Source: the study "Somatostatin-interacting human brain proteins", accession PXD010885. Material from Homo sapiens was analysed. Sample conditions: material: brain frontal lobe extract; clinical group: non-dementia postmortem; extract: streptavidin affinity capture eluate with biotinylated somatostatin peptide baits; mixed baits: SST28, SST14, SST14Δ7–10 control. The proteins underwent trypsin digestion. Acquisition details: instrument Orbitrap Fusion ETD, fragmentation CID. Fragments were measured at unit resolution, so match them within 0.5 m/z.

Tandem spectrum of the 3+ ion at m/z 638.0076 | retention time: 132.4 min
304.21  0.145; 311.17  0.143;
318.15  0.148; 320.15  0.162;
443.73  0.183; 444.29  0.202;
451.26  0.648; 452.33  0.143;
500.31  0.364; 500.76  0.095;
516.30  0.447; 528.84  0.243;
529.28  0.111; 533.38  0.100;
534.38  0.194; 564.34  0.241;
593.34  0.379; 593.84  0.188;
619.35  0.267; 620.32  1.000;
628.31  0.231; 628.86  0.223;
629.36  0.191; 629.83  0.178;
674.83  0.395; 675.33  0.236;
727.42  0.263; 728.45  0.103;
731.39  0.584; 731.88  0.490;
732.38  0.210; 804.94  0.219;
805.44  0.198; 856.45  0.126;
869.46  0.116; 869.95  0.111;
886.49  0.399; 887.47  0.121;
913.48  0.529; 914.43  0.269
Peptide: [+304.2054]-LGGPEAGLGEYLFER
Confidence in the match: 99%
Formula: C80[13C]7H134N21[15N]O26
Precursor mass error: -1.8 ppm
Backbone bonds with an ion: 8 of 14
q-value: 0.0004
Species: Homo sapiens
Stretches of unproven order: L1-G7
Peak annotations: 304.21 (y2 +ER), 451.26 (y3 +F), 564.34 (y4 +L), 727.42 (y5 +Y), 856.45 (y6 +E), 913.48 (y7 +G), 886.49 (b7), 443.73 (b7++), 500.31 (b8++ +L), 528.84 (b9++ +G), 593.34 (b10++ +E), 674.83 (b11++ +Y), 731.39 (b12++ +L), 804.94 (b13++ +F), 869.46 (b14++ +E), 452.33 (y3 13C), 728.45 (y5 13C), 887.47 (b7 13C), 914.43 (y7 13C)